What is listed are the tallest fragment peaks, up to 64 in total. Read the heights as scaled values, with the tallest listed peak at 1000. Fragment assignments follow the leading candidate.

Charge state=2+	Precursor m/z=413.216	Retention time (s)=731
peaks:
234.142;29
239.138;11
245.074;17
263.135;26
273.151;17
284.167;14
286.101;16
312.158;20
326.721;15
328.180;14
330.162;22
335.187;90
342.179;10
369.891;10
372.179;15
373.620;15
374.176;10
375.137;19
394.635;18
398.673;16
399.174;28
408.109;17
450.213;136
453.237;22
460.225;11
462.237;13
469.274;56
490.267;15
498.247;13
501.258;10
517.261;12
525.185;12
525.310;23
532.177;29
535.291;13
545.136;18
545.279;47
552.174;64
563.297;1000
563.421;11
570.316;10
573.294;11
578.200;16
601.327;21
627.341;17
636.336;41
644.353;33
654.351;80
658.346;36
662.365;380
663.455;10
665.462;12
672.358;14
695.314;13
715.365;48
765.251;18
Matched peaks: 234.142 -> y2; 335.187 -> y3; 450.213 -> y4; 563.297 -> y5; 662.365 -> y6; 263.135 -> b2; 545.279 -> y5-H2O; 273.151 -> y5-H2O 2+; 644.353 -> y6-H2O; 328.180 -> internal VLD; 330.162 -> internal LDT
Match: YVLDTSK
Confidence: secure
Lower-ranked matches: n/a
Chemical formula: C37H60N8O13
Calculated monoisotopic mass: 824.4280 Da
Share of listed intensity explained: 66%
Bonds covered: 5 of 6
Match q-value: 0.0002
Observed mass: 824.417 Da
Residues whose order the peaks leave open: S6-K7

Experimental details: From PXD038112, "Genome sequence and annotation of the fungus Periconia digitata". Taxonomy: Periconia digitata. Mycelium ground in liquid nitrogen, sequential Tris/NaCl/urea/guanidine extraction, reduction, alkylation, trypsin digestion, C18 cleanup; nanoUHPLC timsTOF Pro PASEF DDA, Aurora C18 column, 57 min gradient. Sample details: strain: Y3 (CNCM I-4278); material: mycelium. Protein digestion was performed with trypsin. Acquisition was done on timsTOF Pro.